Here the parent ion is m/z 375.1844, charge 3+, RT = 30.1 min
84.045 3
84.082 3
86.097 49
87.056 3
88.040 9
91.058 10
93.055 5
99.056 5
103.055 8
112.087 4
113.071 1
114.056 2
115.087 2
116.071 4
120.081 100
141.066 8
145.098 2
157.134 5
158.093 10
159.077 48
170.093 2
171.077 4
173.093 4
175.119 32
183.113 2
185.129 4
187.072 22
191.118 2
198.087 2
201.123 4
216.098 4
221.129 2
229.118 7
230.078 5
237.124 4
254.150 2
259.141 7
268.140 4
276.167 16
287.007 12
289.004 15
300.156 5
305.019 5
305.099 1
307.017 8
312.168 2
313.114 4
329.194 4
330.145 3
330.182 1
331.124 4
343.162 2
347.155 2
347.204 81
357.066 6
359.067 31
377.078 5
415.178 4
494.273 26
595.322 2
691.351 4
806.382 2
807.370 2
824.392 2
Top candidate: DALDNTFATR 99%
PTMs: none
Molecular formula: C47H74N14O18
Bonds covered: 7 of 9
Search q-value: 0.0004
Protein: 40S ribosomal protein S4 (SMACR_05267, A0A8S9A292)
Protein's organism: Sordaria macrospora
Measured neutral mass: 1122.531 Da
Peak assignments:
175.12 → y1
276.17 → y2
347.20 → y3
494.27 → y4
595.32 → y5
824.39 → y7
187.07 → b2
300.16 → b3
158.09 → y1-NH3
259.14 → y2-NH3
329.19 → y3-H2O
330.18 → y3-NH3
691.35 → y6-H2O
806.38 → y7-H2O
807.37 → y7-NH3
88.04 → a1
159.08 → a2
145.10 → AT-CO internal
157.13 → AL-CO internal
173.09 → AT internal
185.13 → AL internal
198.09 → NT-H2O internal
201.12 → LD-CO internal
216.10 → NT internal
229.12 → LD internal
230.08 → DN internal
313.11 → DNT-H2O internal
331.12 → DNT internal
343.16 → LDN internal
86.10 → imm L/I
87.06 → imm N
112.09 → imm R-NH3
120.08 → imm F

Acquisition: Origin (species): Sordaria macrospora. The sample: genotype: wild type; medium: SWG medium. Protease: trypsin. The mass spectrometer used was Q Exactive HF, with HCD as the fragmentation method.